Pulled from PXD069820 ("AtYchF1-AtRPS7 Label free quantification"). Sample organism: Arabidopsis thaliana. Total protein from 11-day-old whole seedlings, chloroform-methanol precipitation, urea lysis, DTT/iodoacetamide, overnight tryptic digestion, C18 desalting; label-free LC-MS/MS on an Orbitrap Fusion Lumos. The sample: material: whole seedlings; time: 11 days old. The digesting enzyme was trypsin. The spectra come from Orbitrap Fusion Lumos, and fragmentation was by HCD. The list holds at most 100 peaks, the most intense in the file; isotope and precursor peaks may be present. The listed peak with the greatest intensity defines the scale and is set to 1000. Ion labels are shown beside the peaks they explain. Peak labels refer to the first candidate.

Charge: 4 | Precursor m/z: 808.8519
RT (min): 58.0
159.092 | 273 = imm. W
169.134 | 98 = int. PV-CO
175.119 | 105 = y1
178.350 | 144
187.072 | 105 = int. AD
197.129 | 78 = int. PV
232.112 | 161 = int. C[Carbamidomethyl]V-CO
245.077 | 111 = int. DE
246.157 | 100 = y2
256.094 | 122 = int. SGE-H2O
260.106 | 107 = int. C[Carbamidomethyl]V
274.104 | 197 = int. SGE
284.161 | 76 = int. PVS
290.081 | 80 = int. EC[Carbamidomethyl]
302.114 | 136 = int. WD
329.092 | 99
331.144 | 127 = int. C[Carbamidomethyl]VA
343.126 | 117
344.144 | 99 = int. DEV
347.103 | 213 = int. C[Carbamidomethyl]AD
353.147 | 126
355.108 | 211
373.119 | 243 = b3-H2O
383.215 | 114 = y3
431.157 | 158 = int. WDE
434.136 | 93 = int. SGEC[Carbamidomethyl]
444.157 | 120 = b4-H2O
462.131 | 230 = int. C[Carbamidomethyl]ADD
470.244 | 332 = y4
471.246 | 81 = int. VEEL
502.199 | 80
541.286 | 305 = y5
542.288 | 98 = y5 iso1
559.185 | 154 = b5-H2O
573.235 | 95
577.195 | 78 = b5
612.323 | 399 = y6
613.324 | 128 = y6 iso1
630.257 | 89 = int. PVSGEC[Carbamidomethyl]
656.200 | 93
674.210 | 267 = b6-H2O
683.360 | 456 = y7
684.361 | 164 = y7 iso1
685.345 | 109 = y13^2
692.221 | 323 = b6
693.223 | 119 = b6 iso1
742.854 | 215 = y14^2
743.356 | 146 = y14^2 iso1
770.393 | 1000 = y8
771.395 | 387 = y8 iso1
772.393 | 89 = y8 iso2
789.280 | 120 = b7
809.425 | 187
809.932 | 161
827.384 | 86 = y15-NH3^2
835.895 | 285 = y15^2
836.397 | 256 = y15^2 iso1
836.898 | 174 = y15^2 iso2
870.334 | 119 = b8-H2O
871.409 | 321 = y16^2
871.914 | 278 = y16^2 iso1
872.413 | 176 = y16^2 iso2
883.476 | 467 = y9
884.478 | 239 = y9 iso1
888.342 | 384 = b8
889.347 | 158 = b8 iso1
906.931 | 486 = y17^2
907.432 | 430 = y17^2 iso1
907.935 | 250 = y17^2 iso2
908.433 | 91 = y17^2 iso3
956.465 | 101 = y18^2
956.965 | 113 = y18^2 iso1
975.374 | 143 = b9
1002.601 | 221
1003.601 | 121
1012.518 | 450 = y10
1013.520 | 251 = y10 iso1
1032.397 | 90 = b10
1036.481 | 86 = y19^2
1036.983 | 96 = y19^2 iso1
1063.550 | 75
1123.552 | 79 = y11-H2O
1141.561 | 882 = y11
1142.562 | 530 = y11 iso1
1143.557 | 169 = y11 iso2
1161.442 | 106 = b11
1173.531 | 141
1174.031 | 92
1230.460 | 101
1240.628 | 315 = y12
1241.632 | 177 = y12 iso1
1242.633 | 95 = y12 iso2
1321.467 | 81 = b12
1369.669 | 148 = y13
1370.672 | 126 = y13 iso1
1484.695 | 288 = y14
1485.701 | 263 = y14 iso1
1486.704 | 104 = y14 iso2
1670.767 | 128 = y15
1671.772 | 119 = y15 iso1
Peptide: ETC[Carbamidomethyl]ADDPVSGEC[Carbamidomethyl]VAAWDEVEELSAAASHAR, high, 99%
Theoretical neutral mass: 3231.3721 Da
Mass error: +2.0 ppm
Share of listed intensity explained: 89%
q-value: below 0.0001
Measured neutral mass: 3231.378 Da
Order not shown by the fragments: E1-D5